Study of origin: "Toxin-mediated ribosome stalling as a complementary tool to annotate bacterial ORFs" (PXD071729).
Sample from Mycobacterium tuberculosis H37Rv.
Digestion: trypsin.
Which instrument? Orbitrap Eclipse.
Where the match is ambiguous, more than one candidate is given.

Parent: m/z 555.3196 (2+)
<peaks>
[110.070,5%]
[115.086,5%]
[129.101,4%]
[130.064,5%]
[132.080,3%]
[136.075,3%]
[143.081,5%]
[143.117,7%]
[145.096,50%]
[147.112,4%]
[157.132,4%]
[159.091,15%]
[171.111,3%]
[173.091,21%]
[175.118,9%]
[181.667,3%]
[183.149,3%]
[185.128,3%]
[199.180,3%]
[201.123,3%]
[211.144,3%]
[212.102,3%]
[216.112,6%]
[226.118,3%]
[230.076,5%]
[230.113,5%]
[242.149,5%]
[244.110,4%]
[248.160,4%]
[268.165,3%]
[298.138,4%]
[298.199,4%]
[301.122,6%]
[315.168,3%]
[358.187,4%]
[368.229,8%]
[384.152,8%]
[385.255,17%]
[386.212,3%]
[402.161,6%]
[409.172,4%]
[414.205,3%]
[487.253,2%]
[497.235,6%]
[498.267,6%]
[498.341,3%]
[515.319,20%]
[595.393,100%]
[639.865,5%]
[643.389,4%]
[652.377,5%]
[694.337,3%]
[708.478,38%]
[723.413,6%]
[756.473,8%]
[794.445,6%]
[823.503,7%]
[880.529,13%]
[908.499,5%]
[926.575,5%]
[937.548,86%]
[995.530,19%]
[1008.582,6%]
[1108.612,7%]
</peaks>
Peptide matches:
1. TAGGDLPLPLR - very high, 99%
Matched intensity: 64%
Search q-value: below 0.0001
Taxon: Mycobacterium tuberculosis
Neutral mass: 1108.625 Da
Residues the ladder does not order: P9-L10
Labelled peaks:
- 145.096: a2
- 173.091: b2
- 175.118: y1
- 183.149: int. LP-CO
- 211.144: int. LP
- 212.102: b3-H2O
- 230.076: int. GGD
- 230.113: b3
- 298.199: y5++
- 368.229: y3-NH3
- 384.152: b5-H2O
- 385.255: y3
- 402.161: b5
- 497.235: b6-H2O
- 498.341: y4
- 595.393: y5
- 708.478: y6
- 823.503: y7
- 880.529: y8
- 937.548: y9
- 1008.582: y10
Probably mixed in: AAGWGIISNAAHPGLTK (3+), giving b2 143.081, y1 147.112, y2 248.160, y5 515.319, y6 652.377, y7 723.413, y8 794.445, y9 908.499, y10 995.530, y11 1108.612